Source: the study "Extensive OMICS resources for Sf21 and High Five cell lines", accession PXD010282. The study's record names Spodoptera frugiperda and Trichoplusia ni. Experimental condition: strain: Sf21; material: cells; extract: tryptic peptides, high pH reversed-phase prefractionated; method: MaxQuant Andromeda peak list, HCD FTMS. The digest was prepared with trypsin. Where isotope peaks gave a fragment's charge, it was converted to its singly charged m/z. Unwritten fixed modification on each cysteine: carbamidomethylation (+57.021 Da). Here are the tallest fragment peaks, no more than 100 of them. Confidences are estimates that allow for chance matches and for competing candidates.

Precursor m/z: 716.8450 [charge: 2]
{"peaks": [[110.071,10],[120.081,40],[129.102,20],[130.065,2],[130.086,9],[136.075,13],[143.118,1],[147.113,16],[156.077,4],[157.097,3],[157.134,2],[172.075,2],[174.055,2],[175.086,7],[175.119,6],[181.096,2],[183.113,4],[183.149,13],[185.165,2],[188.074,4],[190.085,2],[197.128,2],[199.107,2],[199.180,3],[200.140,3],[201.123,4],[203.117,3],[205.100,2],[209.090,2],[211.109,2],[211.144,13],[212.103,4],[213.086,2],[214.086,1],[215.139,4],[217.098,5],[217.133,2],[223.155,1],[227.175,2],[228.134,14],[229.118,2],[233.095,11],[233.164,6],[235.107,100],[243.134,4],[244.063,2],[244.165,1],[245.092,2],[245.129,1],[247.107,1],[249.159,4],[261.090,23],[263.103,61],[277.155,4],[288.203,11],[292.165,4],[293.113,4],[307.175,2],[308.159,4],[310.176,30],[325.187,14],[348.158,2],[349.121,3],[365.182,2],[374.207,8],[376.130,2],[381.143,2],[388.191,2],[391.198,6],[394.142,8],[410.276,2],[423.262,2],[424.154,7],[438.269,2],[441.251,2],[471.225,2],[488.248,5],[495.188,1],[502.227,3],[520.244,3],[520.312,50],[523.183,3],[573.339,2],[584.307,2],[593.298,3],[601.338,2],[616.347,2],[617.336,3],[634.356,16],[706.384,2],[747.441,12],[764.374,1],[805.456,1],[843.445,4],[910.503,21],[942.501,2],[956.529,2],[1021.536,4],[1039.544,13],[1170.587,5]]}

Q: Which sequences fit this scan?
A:
1) DFMEYLNPIYK	99%

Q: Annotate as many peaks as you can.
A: 120.081 (immonium F), 129.102 (y1-H2O), 130.086 (y1-NH3), 136.075 (immonium Y), 147.113 (y1), 183.149 (int PI-CO), 200.140 (int LN-CO), 211.144 (int PI), 212.103 (int NP), 228.134 (int LN), 233.095 (int ME-CO), 235.107 (a2), 245.092 (b2-H2O), 249.159 (int YL-CO), 261.090 (int ME), 263.103 (b2), 277.155 (int YL), 292.165 (y2-H2O), 293.113 (int EY), 310.176 (y2), 325.187 (int LNP), 374.207 (int PIY), 376.130 (b3-H2O), 391.198 (int YLN), 394.142 (b3), 423.262 (y3), 424.154 (int MEY), 438.269 (int LNPI), 488.248 (int YLNP), 495.188 (a4), 520.312 (y4), 523.183 (b4), 634.356 (y5), 747.441 (y6), 910.503 (y7), 1021.536 (y8-H2O), 1039.544 (y8), 1170.587 (y9)

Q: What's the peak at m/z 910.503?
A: The ion y7 gives the peak at m/z 910.503; it corresponds to the last 7 residues (YLNPIYK), charge 1+.

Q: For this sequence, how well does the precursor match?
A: Calc. m/z 716.8445, error +0.7 ppm.

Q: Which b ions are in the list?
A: b2, b3 and b4.